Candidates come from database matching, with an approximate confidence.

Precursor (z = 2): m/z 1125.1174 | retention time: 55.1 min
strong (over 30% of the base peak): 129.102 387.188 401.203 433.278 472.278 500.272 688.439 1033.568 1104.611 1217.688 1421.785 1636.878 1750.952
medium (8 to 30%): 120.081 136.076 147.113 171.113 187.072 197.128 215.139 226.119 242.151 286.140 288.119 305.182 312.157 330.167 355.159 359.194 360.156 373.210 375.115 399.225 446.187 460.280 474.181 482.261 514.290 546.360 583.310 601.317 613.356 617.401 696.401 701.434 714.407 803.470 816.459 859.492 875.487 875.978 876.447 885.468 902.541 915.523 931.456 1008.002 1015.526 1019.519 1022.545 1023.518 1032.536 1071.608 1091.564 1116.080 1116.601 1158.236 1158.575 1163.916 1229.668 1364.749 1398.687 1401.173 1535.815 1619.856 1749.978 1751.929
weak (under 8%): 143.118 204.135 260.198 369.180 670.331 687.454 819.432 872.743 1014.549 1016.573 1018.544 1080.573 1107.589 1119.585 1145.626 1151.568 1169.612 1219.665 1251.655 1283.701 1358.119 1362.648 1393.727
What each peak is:
- 147.113: y(1) +K
- 204.135: y(2) +G
- 305.182: y(3) +T
- 433.278: y(4) +K
- 546.360: y(5) +I
- 617.401: y(6) +A
- 688.439: y(7) +A
- 803.470: y(8) +D
- 902.541: y(9) +V
- 1033.568: y(10) +M
- 1104.611: y(11) +A
- 1217.688: y(12) +L
- 1364.749: y(13) +F
- 1421.785: y(14) +G
- 1535.815: y(15) +N
- 1636.878: y(16) +T
- 1749.978: y(17) +I
- 875.487: y(17)^2+
- 215.139: b(2) +IT
- 330.167: b(3) +D
- 401.203: b(4) +A
- 500.272: b(5) +V
- 613.356: b(6) +I
- 714.407: b(7) +T
- 885.468: b(9) +NG
- 1032.536: b(10) +F
- 1145.626: b(11) +L
- 129.102: y(1)-H2O
- 1619.856: y(16)-NH3
- 197.128: b(2)-H2O
- 312.157: b(3)-H2O
- 482.261: b(5)-H2O
- 696.401: b(7)-H2O
- 1015.526: b(10)-NH3
- 1014.549: b(20)-H2O^2+
- 373.210: a(4)
- 472.278: a(5)
- 1116.601: p-NH3^2+
- 143.118: AV-CO internal
- 171.113: AV internal
- 187.072: DA internal
- 286.140: DAV internal
- 288.119: TDA internal
- 387.188: TDAV internal
- 399.225: DAVI internal
- 120.081: imm(F)
Shortlist: {"ITDAVITNGFLAMVDAAIKTGK": 0.99}
Modified residues: none
Precursor error: +2.9 ppm
Cleavages seen: 20 of 21
Species: Akkermansia muciniphila
Measured neutral mass: 2248.220 Da
Residues the ladder does not order: I1-T2

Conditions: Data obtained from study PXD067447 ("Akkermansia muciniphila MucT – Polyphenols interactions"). Sample origin: Akkermansia muciniphila ATCC BAA-835. Experimental condition: strain: MucT (ATCC BAA-835); material: cells; medium: basal medium; treatment: vehicle control; time: 21 h. Proteolysis was carried out with trypsin. Instrument = Orbitrap Exploris 480; fragmentation = HCD.